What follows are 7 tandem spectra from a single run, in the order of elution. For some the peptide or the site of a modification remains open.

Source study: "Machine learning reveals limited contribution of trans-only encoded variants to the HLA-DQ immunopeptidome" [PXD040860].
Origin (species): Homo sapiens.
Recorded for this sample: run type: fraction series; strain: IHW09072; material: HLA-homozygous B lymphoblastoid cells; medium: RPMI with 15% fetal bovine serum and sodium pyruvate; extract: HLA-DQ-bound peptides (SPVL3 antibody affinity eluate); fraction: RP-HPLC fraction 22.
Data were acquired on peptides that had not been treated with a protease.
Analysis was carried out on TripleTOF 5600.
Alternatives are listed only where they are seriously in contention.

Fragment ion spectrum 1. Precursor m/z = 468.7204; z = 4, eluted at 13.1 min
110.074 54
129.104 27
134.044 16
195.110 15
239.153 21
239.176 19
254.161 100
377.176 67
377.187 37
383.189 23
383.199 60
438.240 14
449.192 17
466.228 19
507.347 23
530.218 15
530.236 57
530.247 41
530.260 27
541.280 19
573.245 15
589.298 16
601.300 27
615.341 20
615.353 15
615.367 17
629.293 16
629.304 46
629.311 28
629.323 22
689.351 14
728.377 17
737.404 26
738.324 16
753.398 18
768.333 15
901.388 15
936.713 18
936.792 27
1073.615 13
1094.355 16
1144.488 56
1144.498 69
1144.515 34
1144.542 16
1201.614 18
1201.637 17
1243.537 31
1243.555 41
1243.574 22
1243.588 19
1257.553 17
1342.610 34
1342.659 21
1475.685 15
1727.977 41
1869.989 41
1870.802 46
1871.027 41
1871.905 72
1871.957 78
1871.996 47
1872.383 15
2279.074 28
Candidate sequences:
1. RPEM(+15.99)VVGWYHSHPGFG - 0.99
Peaks accounted for: b2 at 254.161 | y10 at 1144.498 | b3 at 383.199 | b4 at 530.236 | immonium H at 110.074 | y11 at 1243.555 | y4 at 377.187 | y12 at 1342.610 | b5 at 629.311 | b6 at 728.377 | internal PEM(+15.99)VVG at 629.293 | y7 at 738.324 | y8 at 901.388

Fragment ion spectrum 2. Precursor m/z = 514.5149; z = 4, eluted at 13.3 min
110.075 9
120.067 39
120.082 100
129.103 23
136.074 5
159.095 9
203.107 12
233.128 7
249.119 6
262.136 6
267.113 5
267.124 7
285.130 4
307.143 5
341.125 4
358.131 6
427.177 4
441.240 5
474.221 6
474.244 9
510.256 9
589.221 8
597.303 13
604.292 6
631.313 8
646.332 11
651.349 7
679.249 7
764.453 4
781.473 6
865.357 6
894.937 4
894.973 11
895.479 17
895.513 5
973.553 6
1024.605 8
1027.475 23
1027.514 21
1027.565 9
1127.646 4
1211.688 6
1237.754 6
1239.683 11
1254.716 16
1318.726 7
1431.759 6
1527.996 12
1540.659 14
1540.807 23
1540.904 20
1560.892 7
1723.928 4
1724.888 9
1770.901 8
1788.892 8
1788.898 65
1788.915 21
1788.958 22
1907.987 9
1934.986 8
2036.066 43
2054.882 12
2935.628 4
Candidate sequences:
1. KFHRVIKDFM(+15.99)IQGGDFT - 0.90
Peaks accounted for: immonium F at 120.082 | y1 at 120.067 | b15 at 1788.915 | b15^2+ iso1 at 895.479 | b10-CH4SO at 1254.716 | b15^2+ at 894.973 | precursor-NH3^4+ at 510.256 | b8 at 1024.605 | b15-H2O at 1770.901 | b10 at 1318.726 | b10-NH3^2+ at 651.349 | b6 at 781.473 | y2-H2O at 249.119 | internal FHR at 441.240 | b6-NH3 at 764.453

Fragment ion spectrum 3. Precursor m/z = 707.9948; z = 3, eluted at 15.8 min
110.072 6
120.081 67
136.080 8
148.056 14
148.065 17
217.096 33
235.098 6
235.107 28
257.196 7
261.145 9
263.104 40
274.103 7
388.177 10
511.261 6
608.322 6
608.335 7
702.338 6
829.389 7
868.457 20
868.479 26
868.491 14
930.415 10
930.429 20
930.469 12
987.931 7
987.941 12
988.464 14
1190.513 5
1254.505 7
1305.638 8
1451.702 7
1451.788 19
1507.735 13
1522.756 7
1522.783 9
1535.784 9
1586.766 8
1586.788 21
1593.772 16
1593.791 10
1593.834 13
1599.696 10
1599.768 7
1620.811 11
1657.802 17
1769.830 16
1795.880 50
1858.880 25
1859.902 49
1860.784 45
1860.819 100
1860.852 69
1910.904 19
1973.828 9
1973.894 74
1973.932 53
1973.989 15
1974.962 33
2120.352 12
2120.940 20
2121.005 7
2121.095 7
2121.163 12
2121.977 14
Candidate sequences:
1. FDSDAASQRM(+15.99)EPRAPWIE - 0.90
Peaks accounted for: immonium F at 120.081 | y16 at 1859.902 | b2 at 263.104 | a2 at 235.107 | y16^2+ at 930.429 | y7 at 868.457 | b17-CH4SO at 1910.904 | y14 at 1657.802 | b17^2+ at 987.941 | y2 at 261.145 | y13 at 1586.766 | b11 at 1254.505 | b15-H2O^2+ at 829.389 | internal SDA at 274.103

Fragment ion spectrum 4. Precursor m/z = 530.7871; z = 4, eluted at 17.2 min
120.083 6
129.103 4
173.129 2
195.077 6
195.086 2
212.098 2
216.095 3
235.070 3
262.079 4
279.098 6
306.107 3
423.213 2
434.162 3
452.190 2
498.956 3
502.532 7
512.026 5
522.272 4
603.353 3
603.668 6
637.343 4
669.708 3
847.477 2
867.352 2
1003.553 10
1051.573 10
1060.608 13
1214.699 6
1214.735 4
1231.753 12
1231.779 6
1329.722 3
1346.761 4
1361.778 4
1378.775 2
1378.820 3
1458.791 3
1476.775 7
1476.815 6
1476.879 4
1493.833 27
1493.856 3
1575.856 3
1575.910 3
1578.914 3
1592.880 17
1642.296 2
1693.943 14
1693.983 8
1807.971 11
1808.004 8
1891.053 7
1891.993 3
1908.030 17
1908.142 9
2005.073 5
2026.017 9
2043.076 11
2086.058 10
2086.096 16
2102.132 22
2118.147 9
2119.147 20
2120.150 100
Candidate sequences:
1. NPTNTVFDAKRLIGRRFD - 0.90
Peaks accounted for: y12 at 1493.833 | y13 at 1592.880 | y14 at 1693.943 | y10 at 1231.753 | y17^2+ at 1003.553 | y15 at 1808.004 | y16-H2O at 1891.053 | immonium F at 120.083 | y12-NH3 at 1476.815 | b2-NH3 at 195.077 | y10-NH3 at 1214.699 | y11 at 1346.761 | y16-NH3 at 1891.993 | y11-NH3 at 1329.722 | y13-NH3 at 1575.856 | y14^2+ at 847.477

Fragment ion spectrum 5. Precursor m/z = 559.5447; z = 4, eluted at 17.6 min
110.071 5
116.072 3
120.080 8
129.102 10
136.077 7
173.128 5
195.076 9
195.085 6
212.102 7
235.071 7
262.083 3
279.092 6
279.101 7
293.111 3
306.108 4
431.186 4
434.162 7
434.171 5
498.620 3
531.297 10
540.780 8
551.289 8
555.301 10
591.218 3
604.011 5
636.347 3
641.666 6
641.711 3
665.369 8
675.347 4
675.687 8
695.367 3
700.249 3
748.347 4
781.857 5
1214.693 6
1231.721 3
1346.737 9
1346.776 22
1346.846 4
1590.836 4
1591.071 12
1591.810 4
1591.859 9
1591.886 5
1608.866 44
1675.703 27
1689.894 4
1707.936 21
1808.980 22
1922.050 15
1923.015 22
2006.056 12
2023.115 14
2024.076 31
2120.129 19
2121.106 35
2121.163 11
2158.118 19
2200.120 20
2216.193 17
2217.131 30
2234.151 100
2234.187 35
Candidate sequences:
1. NPTNTVFDAKRLIGRRFDD - 0.90
Peaks accounted for: y13 at 1608.866 | y18 at 2121.106 | y17 at 2024.076 | y11 at 1346.776 | y15 at 1808.980 | y16 at 1923.015 | y14 at 1707.936 | y17-H2O at 2006.056 | b2-NH3 at 195.076 | immonium F at 120.080 | y11-NH3^2+ at 665.369 | b2 at 212.102 | y16^3+ at 641.666 | y13-H2O at 1590.836 | y13-NH3 at 1591.810 | y6-NH3 at 748.347 | y14-H2O at 1689.894

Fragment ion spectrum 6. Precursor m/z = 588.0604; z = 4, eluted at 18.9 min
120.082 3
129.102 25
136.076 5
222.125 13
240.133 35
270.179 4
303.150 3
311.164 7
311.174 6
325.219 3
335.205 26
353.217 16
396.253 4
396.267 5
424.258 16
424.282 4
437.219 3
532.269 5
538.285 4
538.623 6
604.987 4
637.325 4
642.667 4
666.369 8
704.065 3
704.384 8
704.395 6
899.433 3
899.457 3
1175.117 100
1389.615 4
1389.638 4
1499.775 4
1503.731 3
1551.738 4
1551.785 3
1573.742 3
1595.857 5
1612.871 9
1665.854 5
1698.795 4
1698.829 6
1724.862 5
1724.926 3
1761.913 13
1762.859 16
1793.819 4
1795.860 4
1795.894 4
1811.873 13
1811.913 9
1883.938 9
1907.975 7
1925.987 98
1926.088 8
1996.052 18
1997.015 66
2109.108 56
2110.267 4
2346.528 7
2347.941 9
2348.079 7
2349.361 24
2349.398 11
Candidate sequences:
1. (-17.03)-QKLAPSEYRYTLLRDRDEL - 0.90
Peaks accounted for: precursor^2+ at 1175.117 | y15 at 1925.987 | y16 at 1997.015 | b2 at 240.133 | b3-H2O at 335.205 | b3 at 353.217 | b4 at 424.258 | y14-NH3 at 1811.873 | b2-H2O at 222.125 | y12 at 1612.871 | y15-H2O at 1907.975 | y12^3+ iso1 at 538.623 | immonium Y at 136.076 | y13-NH3 at 1724.862 | y4 at 532.269 | y12^3+ at 538.285 | y15^3+ at 642.667 | a3 at 325.219 | y7-NH3 at 899.457

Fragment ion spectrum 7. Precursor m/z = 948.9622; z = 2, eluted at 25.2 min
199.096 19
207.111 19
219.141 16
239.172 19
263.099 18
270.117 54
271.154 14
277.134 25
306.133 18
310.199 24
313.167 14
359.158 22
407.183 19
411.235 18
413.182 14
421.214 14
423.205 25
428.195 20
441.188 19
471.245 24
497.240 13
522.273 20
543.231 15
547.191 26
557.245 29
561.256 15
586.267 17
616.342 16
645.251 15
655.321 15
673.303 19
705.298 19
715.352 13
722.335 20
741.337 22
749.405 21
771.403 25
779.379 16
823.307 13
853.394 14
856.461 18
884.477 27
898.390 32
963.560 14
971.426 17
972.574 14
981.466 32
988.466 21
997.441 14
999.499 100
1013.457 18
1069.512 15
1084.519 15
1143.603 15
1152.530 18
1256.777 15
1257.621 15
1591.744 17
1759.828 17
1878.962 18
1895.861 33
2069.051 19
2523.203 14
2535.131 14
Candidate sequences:
1. IGKGDVSNLDPNFSFEGT - 0.60
Peaks accounted for: b10 at 999.499 | y8 at 898.390 | b9 at 884.477 | b8 at 771.403 | b5 at 471.245 | y3 at 306.133 | b17-H2O at 1759.828 | b15 at 1591.744